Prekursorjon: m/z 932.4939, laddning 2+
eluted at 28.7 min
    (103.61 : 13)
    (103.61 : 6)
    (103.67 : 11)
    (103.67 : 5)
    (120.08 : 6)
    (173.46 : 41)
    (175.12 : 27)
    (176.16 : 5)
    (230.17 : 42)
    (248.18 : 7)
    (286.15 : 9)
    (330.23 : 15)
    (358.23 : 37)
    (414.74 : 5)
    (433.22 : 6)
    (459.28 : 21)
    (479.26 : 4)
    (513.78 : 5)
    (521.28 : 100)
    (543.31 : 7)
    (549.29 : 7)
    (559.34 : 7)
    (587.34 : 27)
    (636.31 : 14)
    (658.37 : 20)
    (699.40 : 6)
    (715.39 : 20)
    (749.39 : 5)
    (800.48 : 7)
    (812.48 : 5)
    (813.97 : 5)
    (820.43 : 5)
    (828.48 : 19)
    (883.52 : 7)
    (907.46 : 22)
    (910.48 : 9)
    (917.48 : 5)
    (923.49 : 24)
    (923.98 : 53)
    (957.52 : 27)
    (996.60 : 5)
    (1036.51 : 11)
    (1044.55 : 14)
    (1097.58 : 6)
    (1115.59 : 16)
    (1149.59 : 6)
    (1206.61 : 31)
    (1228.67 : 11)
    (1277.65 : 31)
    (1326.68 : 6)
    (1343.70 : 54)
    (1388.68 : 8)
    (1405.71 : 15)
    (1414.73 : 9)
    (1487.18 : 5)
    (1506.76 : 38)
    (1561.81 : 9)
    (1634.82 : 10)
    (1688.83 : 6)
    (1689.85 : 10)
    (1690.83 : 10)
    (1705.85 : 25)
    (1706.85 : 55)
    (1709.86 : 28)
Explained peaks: 521.28 [y4+]; 1343.70 [b11+]; 923.98 [precursor-NH3++]; 230.17 [cleaved tag]; 1506.76 [y14+]; 358.23 [b1+]; 1206.61 [y11+]; 1277.65 [y12+]; 957.52 [b7+]; 175.12 [y1+]; 587.34 [b3+]; 923.49 [precursor-H2O++]; 907.46 [y8+]; 459.28 [b2+]; 715.39 [b5+]; 658.37 [b4+]; 828.48 [b6+]; 1115.59 [b9+]; 1405.71 [y13+]; 330.23 [a1+]; 636.31 [y5+]; 1044.55 [b8+]; 1036.51 [y9+]; 1228.67 [b10+]; 1689.85 [b14+]; 1414.73 [b12+]; 286.15 [y2-NH3+]; 1561.81 [b13+]; 1388.68 [y13-NH3+]; 559.34 [a3+]; 800.48 [a6+]; 120.08 [immonium F]; 1097.58 [b9-H2O+]; 1149.59 [y10+]; 433.22 [y3-NH3+]; 1326.68 [b11-NH3+]; 749.39 [y6+]; 820.43 [y7+]
Shortlist:
  [+229.1629]-QTQAGLESAIDAFQR, probability 99%
Elemental formula: C77[13C]4H131N22[15N]O27 | Calculated monoisotopic mass: 1862.9689 Da | Explained intensity: 73% | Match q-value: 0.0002 | Protein: Rhophilin-2 (RHPN2, Q8IUC4) | Residues: 237-251 | Measured neutral mass: 1862.973 Da

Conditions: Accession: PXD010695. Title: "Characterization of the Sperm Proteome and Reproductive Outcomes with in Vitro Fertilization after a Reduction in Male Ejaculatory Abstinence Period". This one is from Homo sapiens. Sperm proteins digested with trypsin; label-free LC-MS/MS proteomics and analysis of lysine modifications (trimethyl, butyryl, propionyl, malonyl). The sample: material: sperm from semen; clinical group: normal. Enzyme: trypsin. Precursors were fragmented using HCD; instrument: Orbitrap Fusion.